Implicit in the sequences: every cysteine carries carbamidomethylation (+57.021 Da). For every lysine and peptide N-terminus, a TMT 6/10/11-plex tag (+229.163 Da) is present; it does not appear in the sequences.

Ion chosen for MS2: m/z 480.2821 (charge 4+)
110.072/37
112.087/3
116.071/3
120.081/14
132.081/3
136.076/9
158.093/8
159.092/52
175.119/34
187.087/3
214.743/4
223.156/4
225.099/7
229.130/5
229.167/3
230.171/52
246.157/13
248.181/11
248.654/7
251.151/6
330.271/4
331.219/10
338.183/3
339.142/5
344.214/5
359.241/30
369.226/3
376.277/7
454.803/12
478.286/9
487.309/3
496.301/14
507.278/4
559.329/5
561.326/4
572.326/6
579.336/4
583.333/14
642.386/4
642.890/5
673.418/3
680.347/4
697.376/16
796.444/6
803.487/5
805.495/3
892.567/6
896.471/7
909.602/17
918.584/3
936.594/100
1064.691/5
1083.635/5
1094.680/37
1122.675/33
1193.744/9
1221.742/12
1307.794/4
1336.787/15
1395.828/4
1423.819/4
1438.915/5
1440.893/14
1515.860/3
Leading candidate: TFTKWVNSHLAR
Estimated confidence: 99%
Competing matches: n/a
Modified residues: only the fixed ones | Chemical formula: C83[13C]8H142N22[15N]2O21 | Share of listed intensity explained: 74% | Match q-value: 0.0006 | Precursor neutral mass: 1917.099 Da
Peak identities: 110.072: immonium H, 112.087: immonium R-NH3, 120.081: immonium F, 158.093: y1-NH3+, 159.092: immonium W, 175.119: y1+, 223.156: internal HL-CO, 225.099: internal SH, 229.130: y2-NH3+, 230.171: intact tag, 246.157: y2+, 248.654: y4++, 251.151: internal HL, 331.219: b1+, 338.183: internal SHL, 339.142: internal NSH, 359.241: y3+, 478.286: b2+, 496.301: y4+, 561.326: b3-H2O+, 579.336: b3+, 583.333: y5+, 680.347: y6-NH3+, 697.376: y6+, 796.444: y7+, 918.584: b4-H2O+, 936.594: b4+, 1094.680: a5+, 1122.675: b5+, 1193.744: a6+, 1221.742: b6+

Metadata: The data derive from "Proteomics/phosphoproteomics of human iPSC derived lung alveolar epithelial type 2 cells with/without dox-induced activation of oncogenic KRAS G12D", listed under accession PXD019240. organism=Homo sapiens. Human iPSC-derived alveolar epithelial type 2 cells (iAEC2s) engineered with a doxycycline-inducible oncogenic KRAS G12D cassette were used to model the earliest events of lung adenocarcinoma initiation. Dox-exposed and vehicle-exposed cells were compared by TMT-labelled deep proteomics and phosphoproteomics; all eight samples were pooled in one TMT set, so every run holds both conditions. Protein cleavage by trypsin. The spectra were recorded on Q Exactive HF-X. Peaks come from MaxQuant's processed lists, in which most multiply charged fragments are given as 1+.